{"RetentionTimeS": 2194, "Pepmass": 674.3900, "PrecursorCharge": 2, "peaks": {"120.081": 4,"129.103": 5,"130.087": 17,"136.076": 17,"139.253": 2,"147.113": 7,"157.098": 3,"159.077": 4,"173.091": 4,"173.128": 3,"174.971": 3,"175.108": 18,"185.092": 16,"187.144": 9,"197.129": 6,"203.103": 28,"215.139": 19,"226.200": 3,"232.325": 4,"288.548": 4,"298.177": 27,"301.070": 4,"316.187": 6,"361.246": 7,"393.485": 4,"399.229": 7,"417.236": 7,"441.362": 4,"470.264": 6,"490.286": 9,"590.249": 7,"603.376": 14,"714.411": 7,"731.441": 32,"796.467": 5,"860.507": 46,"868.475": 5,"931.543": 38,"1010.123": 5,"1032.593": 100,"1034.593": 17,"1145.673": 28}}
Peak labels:
* 129.103 = y1-H2O
* 130.087 = y1-NH3
* 147.113 = y1
* 173.091 = internal TA
* 175.108 = a2
* 185.092 = b2-H2O
* 187.144 = internal TI-CO
* 197.129 = internal TI-H2O
* 203.103 = b2
* 215.139 = internal TI
* 298.177 = b3-H2O
* 316.187 = b3
* 361.246 = y3
* 399.229 = b4-H2O
* 417.236 = b4
* 470.264 = b5-H2O
* 490.286 = y4
* 603.376 = y5
* 714.411 = y6-H2O
* 860.507 = y7
* 931.543 = y8
* 1032.593 = y9
* 1145.673 = y10
Likeliest peptide: TTITAKQ(deam)LETLK, 99%
Mods: deamidation on Q7
Chemical formula: C59H106N14O21
Mass error: -0.2 ppm
Observed mass: 1346.765 Da

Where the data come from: This one is from Homo sapiens. The enzyme used for digestion was trypsin. Frag. method: HCD.